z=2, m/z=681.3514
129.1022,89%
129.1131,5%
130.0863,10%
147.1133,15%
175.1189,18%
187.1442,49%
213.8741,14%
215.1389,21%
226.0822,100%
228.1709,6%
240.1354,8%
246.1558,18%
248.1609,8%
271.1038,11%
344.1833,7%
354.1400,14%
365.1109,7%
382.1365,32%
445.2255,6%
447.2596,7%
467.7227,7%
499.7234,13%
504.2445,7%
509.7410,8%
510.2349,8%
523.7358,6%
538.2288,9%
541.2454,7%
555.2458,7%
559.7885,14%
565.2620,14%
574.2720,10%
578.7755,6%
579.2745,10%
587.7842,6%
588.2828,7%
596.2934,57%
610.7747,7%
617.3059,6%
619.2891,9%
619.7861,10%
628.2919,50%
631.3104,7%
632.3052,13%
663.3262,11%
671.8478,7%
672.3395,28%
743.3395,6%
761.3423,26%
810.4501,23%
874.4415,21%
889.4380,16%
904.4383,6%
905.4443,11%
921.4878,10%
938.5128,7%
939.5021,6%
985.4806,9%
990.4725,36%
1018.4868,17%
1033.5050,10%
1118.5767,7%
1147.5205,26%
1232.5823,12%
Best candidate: GSVKGEEVEAGATK (prob. 0.90)
PTMs: none; Precursor error: +3.5 ppm; Share of listed intensity explained: 21%; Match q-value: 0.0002; From protein: Inositol 1,4,5-trisphosphate-gated calcium channel ITPR3 (Itpr3, P70227); Species: Mus musculus; Observed mass: 1360.688 Da
Ion assignments: {"y1-18": 129.1022, "y1-17": 130.0863, "y1": 147.1133, "y2": 248.1609, "y5": 447.2596, "y11(2+)": 559.7885, "prec-18(2+)": 672.3395, "y10": 990.4725, "y11": 1118.5767}

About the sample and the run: The sample derives from Mus musculus. Sample conditions: material: bone marrow-derived macrophages; genotype: wild type; treatment: LPS plus ATP; dose: LPS 500 ng/mL, ATP 5 mM; extract: anti-ASC immunoprecipitation. Protease for the digest: trypsin. The mass spectrometer used was Q Exactive HF, with HCD as the fragmentation method.